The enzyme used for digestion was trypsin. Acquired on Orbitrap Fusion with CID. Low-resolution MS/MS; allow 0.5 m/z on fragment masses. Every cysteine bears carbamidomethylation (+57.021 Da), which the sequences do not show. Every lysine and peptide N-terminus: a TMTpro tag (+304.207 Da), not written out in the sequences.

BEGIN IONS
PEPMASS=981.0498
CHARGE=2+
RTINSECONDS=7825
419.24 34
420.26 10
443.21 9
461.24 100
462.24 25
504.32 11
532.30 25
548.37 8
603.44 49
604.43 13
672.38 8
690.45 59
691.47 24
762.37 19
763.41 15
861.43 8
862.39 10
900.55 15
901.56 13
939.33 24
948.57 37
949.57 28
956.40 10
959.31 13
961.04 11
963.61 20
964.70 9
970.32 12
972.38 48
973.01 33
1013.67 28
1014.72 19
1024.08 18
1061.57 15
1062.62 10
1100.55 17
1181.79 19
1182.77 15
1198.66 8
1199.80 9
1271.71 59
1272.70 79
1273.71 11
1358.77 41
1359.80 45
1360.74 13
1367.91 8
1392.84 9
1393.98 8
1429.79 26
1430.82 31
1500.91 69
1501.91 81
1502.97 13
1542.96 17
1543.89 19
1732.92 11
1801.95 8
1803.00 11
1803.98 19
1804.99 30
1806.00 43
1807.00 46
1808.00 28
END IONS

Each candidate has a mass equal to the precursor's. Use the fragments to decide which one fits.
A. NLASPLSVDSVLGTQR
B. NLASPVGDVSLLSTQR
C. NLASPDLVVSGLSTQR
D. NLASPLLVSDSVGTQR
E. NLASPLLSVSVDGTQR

E fits best. A count of matched b and y ions gives 12 for A, 9 for B, 9 for C, 16 for D and 18 for E.

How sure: almost certain
Peak labels:
b1	419.24
b1 M+1	420.26
y4-H2O	443.21
y4	461.24
y4 M+1	462.24
a2	504.32
b2	532.30
b3	603.44
b3 M+1	604.43
b4-H2O	672.38
b4	690.45
b4 M+1	691.47
y7	762.37
y8	861.43
b6	900.55
y9	948.57
y9 M+1	949.57
prec-H2O++	972.38
prec-NH3++	973.01
b7	1013.67
b7 M+1	1014.72
y10	1061.57
y10 M+1	1062.62
b8	1100.55
b9-H2O	1181.79
b9	1199.80
y12	1271.71
y13	1358.77
b11-H2O	1367.91
y14	1429.79
b12	1500.91
b12 M+1	1501.91
y15	1542.96
y15 M+1	1543.89